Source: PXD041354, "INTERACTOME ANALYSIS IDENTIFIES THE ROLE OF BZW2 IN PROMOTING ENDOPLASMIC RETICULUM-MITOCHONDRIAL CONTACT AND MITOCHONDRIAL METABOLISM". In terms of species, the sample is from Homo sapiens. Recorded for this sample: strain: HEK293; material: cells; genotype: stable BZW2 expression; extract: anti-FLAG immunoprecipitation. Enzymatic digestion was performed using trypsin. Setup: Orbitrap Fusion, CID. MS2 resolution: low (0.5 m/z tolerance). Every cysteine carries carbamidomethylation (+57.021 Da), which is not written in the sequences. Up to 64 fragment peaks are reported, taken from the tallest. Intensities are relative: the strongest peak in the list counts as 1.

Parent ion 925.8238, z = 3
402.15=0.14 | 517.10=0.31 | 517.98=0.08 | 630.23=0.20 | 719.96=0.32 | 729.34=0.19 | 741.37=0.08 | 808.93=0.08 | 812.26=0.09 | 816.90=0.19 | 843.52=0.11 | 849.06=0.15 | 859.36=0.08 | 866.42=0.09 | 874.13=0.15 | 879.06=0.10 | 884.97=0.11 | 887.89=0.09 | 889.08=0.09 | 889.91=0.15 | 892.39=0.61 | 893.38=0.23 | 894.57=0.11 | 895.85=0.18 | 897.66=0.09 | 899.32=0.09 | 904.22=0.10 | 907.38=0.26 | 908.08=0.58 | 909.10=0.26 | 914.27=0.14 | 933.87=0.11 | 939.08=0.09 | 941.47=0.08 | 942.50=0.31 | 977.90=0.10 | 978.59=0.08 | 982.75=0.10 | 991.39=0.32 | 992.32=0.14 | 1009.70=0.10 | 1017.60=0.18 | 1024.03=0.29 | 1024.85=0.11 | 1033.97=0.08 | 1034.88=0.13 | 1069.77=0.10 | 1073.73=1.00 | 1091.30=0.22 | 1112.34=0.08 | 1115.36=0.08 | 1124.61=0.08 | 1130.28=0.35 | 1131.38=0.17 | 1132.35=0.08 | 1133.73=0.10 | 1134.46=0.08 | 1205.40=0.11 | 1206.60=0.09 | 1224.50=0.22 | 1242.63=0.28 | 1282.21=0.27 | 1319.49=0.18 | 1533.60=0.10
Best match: VILSTNIAETSITINDVVYVIDSCK[Label:13C(6)15N(2)]
Conf.: almost certain
Calculated mass: 2774.4503 Da
Precursor mass error: -0.3 ppm
Explained intensity: 53%
Bond coverage: 14 of 24
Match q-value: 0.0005
Protein match: ATP-dependent RNA helicase A (DHX9, Q08211)
Location: 709-733
Neutral mass: 2774.450 Da
Stretches of unproven order: V1-I2, L3-I7, T10-I12, T13-I14, S23-K25
Peak identities: 402.15 (y3); 517.10 (y4); 517.98 (y4 isotope); 630.23 (y5); 719.96 (b14-18(2+)); 729.34 (y6); 741.37 (b7); 843.52 (b16(2+)); 859.36 (y15-17(2+)); 892.39 (y7); 893.38 (y7 isotope); 941.47 (b9); 942.50 (b18(2+)); 982.75 (y17(2+)); 991.39 (y8); 992.32 (y8 isotope); 1024.03 (b19(2+)); 1073.73 (b20(2+)); 1130.28 (b21(2+)); 1205.40 (y10); 1206.60 (y10 isotope); 1242.63 (b12); 1282.21 (y23(2+)); 1319.49 (y11); 1533.60 (y13)